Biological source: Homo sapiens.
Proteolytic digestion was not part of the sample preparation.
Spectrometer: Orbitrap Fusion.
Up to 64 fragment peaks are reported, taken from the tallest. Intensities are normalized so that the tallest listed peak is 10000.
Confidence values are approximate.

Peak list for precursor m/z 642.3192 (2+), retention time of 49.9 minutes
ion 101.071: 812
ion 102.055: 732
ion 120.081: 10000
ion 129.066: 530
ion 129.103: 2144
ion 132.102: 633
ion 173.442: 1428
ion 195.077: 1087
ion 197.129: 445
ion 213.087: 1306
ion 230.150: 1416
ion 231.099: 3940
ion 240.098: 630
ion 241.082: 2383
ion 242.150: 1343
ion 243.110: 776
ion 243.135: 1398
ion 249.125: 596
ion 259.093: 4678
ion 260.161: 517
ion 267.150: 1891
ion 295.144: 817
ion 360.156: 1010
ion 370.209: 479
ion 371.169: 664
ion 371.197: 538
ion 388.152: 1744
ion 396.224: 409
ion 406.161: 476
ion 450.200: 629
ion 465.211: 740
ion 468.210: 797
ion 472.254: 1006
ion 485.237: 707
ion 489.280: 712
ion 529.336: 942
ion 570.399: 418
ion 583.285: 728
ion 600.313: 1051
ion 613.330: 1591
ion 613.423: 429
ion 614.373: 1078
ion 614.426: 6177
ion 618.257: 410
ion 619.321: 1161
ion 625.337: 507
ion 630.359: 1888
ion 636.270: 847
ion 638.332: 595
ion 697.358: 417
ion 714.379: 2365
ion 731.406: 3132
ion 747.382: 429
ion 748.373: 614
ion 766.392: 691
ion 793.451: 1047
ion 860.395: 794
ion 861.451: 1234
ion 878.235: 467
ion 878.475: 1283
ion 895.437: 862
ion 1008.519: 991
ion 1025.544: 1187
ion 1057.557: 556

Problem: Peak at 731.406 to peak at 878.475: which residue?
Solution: Peak-to-peak difference 147.069; matches phenylalanine (F), residue mass 147.068.

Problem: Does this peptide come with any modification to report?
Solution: No modification to report.

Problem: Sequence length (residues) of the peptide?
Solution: The peptide has 10 residues.

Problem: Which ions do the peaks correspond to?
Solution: y1 at 132.102, y2 at 260.161, y5 at 630.359, y6 at 731.406, y7 at 878.475, y8 at 1025.544, b2 at 259.093, b3 at 406.161, y2-H2O at 242.150, y2-NH3 at 243.135, y3-H2O at 370.209, y3-NH3 at 371.197, y4-NH3 at 485.237, y5-NH3 at 613.330, y6-NH3 at 714.379, y7-NH3 at 861.451, y8-NH3 at 1008.519, b2-H2O at 241.082, b3-H2O at 388.152, b5-H2O at 636.270, a1 at 102.055, a2 at 231.099, internal-TK at 230.150, internal-NQ at 243.110, internal-FT at 249.125, internal-FF-CO at 267.150, internal-FF at 295.144, internal-NQQ at 371.169, internal-TKNQ at 472.254, Imm-Q at 101.071, Imm-F at 120.081

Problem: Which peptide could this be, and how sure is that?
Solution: EEFFTKNQQL
Estimated confidence: secure